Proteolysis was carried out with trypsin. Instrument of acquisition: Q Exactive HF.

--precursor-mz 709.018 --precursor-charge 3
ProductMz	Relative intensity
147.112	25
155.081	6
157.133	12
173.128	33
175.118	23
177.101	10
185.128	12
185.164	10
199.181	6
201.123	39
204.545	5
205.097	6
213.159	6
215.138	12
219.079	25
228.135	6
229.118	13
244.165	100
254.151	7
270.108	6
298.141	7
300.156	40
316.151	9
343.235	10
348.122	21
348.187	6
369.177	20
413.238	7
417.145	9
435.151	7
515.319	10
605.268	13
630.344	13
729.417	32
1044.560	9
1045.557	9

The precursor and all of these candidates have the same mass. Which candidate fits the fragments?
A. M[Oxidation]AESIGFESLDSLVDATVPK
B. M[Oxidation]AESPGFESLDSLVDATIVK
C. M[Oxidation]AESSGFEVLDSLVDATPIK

Chosen: A (M[Oxidation]AESIGFESLDSLVDATVPK). Matched fragment ions of the b and y series: 11 for A, 4 for B and 4 for C.

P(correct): 99%
Fragment matches: 244.165 y2 | 201.123 int SI | 173.128 int SI-CO | 729.417 y7 | 219.079 b2 | 147.112 y1 | 348.122 b3 | 630.344 y6 | 229.118 int LD | 605.268 b6 | 515.319 y5 | 343.235 y3 | 185.164 int LV-CO | 177.101 int GF-CO | 1045.557 y10 iso1 | 1044.560 y10 | 316.151 int SLD | 417.145 b4-H2O | 413.238 y8-NH3 2+ | 298.141 int SLD-H2O | 435.151 b4 | 155.081 b2-CH4SO | 213.159 int LV | 205.097 int GF